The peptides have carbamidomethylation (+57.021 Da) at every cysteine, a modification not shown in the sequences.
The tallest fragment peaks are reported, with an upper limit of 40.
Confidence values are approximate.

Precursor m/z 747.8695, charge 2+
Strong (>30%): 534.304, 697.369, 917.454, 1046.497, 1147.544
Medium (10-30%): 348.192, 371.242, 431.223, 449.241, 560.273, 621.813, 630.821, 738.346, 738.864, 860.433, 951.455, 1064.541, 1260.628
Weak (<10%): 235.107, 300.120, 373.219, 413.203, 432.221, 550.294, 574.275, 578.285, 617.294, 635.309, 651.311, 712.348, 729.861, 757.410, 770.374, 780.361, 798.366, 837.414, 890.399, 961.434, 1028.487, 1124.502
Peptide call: AYLTEGYYYPVR, confident
Modifications: none
Molecular formula: C72H99N15O20
Matched intensity: 83%
Cleavages seen: 9 of 11
Neutral mass: 1493.724 Da
Specificity: one end was not made by the enzyme
Assigned peaks: y3 = 371.242, y4 = 534.304, y5 = 697.369, y6 = 860.433, y7 = 917.454, y8 = 1046.497, y9 = 1147.544, y9²⁺ = 574.275, y10 = 1260.628, y10²⁺ = 630.821, y11²⁺ = 712.348, b2 = 235.107, b3 = 348.192, b4 = 449.241, b5 = 578.285, b6 = 635.309, b7 = 798.366, b8 = 961.434, b9 = 1124.502, y8-H2O = 1028.487, y10-H2O²⁺ = 621.813, b5-H2O = 560.273, b6-H2O = 617.294, b7-H2O = 780.361, a7 = 770.374, prec-H2O²⁺ = 738.864

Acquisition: Species listed for the study: Pichia kudriavzevii and Pichia kluyveri. The study examines the physiological strategies by which native Pichia yeasts antagonise the grey mould fungus Botrytis cinerea. Proteomes of Pichia kluyveri and Pichia kudriavzevii grown in mono-culture were profiled by label-free proteomics; only one run per species is deposited here. Tryptic peptides (200 ng) separated on nanoElute C18 column with 20-min gradient; timsTOF Pro 2, DDA-PASEF, m/z 100–1700, label-free; identification with PEAKS. Conditions of this sample: material: cells from culture; treatment: mono-culture. Protein cleavage by trypsin. Instrument = timsTOF Pro.